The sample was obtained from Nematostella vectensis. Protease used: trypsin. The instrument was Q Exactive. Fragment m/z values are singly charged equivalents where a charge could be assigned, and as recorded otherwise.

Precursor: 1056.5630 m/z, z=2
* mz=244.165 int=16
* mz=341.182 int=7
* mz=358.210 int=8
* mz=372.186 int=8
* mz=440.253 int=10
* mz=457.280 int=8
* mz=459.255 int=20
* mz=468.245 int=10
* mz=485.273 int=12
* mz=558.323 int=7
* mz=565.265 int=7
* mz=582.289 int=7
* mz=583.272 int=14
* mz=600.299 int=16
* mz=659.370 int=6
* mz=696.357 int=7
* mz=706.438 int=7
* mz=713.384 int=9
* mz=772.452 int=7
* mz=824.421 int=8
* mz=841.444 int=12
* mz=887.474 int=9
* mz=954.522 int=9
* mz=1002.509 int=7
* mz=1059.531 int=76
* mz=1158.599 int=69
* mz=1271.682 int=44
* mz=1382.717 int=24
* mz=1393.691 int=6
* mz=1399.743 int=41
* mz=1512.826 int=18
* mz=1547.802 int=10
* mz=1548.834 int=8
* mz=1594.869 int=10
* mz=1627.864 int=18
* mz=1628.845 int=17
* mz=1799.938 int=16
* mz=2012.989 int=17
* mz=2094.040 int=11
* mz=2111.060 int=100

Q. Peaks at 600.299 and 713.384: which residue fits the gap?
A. Between the peaks lies a gap of 113.085, matching leucine or isoleucine (L/I), for which the residue mass is 113.084.

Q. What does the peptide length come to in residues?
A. The peptide has 20 residues.

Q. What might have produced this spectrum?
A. LTGNVDIQIVGDDLTVTNPK (0.99)

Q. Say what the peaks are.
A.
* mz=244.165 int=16 y2
* mz=341.182 int=7 y3-NH3
* mz=358.210 int=8 y3
* mz=372.186 int=8 int. TGNV
* mz=440.253 int=10 ?
* mz=457.280 int=8 a5
* mz=459.255 int=20 y4
* mz=468.245 int=10 b5-NH3
* mz=485.273 int=12 b5
* mz=558.323 int=7 y5
* mz=565.265 int=7 ?
* mz=582.289 int=7 b6-H2O
* mz=583.272 int=14 b6-NH3
* mz=600.299 int=16 b6
* mz=659.370 int=6 y6
* mz=696.357 int=7 b7-NH3
* mz=706.438 int=7 ?
* mz=713.384 int=9 b7
* mz=772.452 int=7 y7
* mz=824.421 int=8 b8-NH3
* mz=841.444 int=12 b8
* mz=887.474 int=9 y8
* mz=954.522 int=9 b9
* mz=1002.509 int=7 y9
* mz=1059.531 int=76 y10
* mz=1158.599 int=69 y11
* mz=1271.682 int=44 y12
* mz=1382.717 int=24 y13-NH3
* mz=1393.691 int=6 ?
* mz=1399.743 int=41 y13
* mz=1512.826 int=18 y14
* mz=1547.802 int=10 ?
* mz=1548.834 int=8 ?
* mz=1594.869 int=10 ?
* mz=1627.864 int=18 y15
* mz=1628.845 int=17 ?
* mz=1799.938 int=16 ?
* mz=2012.989 int=17 ?
* mz=2094.040 int=11 ?
* mz=2111.060 int=100 ?

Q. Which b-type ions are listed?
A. b5, b6, b7, b8 and b9.